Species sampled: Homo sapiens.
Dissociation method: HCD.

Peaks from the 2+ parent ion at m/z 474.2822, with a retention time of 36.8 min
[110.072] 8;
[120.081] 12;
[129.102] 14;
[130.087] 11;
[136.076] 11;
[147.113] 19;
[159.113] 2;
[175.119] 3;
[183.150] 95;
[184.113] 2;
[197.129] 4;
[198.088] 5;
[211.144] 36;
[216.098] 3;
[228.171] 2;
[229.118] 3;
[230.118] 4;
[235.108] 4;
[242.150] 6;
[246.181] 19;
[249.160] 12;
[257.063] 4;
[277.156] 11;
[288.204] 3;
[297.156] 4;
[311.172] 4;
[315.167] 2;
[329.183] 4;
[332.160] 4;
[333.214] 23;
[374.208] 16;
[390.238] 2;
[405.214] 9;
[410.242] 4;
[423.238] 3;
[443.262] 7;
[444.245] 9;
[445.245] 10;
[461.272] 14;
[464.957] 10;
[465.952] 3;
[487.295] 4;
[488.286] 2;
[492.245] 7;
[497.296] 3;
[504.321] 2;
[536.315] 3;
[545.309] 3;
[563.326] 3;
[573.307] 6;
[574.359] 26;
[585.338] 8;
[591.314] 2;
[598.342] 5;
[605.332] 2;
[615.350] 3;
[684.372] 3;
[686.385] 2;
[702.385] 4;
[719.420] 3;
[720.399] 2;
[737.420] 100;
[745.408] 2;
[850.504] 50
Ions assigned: y1 +K 147.113, y2 +V 246.181, y3 +S 333.214, y4 +Q 461.272, y5 +L 574.359, y6 +Y 737.420, y7 +L 850.504, b2 +PL 211.144, b3 +Y 374.208, b4 +L 487.295, b5 +Q 615.350, b6 +S 702.385, y1-H2O 129.102, y1-NH3 130.087, y2-H2O 228.171, y4-H2O 443.262, y4-NH3 444.245, y6-NH3 720.399, b6-H2O 684.372, a2 183.150, internal-QS-H2O 198.088, internal-QS 216.098, internal-LQ 242.150, internal-LY-CO 249.160, internal-LY 277.156, internal-QSV-H2O 297.156, internal-LQS-H2O 311.172, internal-QSV 315.167, internal-LQS 329.183, internal-LYL 390.238, internal-YLQ 405.214, internal-YLQS 492.245, immonium Y 136.076
Potential peptides:
- PLYLQSVK, probability 0.99
Monoisotopic mass: 946.5488 Da
Error: +1.1 ppm
Intensity explained: 81%
Backbone bonds with an ion: 7 of 7
Protein: Regulator of G-protein signaling 3 (RGS3, P49796)
Location: 613-620
Species: Homo sapiens
Neutral mass: 946.550 Da
Order not fixed by the main ion series: none